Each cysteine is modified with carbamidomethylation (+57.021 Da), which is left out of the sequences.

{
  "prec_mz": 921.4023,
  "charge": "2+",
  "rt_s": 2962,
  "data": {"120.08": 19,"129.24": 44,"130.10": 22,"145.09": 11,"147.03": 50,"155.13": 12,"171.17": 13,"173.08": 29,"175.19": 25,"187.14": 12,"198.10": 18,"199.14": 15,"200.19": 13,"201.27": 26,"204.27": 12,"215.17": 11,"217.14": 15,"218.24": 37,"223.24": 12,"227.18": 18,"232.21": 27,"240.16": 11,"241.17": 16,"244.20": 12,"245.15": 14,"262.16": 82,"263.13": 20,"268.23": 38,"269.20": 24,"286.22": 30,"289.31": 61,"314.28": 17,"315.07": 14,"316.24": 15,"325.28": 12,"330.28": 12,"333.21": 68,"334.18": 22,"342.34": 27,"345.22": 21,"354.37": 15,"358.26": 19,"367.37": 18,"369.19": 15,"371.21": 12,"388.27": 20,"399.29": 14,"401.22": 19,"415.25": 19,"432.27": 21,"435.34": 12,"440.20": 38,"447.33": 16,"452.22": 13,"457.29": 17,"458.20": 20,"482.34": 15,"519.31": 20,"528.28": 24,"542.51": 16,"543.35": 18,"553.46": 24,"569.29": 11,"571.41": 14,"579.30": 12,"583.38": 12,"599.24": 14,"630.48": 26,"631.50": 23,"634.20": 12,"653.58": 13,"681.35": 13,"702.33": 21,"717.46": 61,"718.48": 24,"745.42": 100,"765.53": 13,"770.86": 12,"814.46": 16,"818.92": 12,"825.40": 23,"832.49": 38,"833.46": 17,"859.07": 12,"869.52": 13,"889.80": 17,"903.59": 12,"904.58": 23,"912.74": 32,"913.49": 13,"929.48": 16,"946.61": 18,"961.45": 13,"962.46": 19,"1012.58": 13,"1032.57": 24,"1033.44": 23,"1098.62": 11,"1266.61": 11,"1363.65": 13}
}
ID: M[+15.9949]NAFDSQAEDSPTSLGR [0.99]
PTMs: oxidation on M1
Molecular formula: C74H116N22O31S
Calculated mass: 1840.7898 Da
Mass error: +0.2 ppm
Backbone bonds with an ion: 11 of 16
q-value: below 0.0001
Labelled peaks: b2 262.16, b3 333.21, y7 717.46, y8 832.49, precursor-18^2 912.74, y2 232.21, y6 630.48, y1 175.19, y7 iso1 718.48, y10 1032.57, y3 345.22, y4 432.27, y4-17 415.25, y8 iso1 833.46, y8-18 814.46, b3-17 316.24, b2-17 245.15, a4 452.22, y9 961.45, b2-18 244.20, y2-17 215.17

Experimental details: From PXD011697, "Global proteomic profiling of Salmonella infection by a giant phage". The study asks whether mass spectrometry can characterise the proteome of the giant Salmonella phage SPN3US during liquid infection of Salmonella Typhimurium. Cultures were infected with phage or mock-infected with buffer and sampled at several time points after infection. Whole-cell proteins were separated by SDS-PAGE and each lane was cut into slices for LC-MS/MS. Sample conditions: organism: Salmonella enterica serovar Typhimurium; material: cells; medium: M9CA medium with glucose. The peptides come from proteins digested with trypsin. Spectrometer: Orbitrap Fusion Lumos. Fragment masses are of low resolution, good to about 0.5 m/z.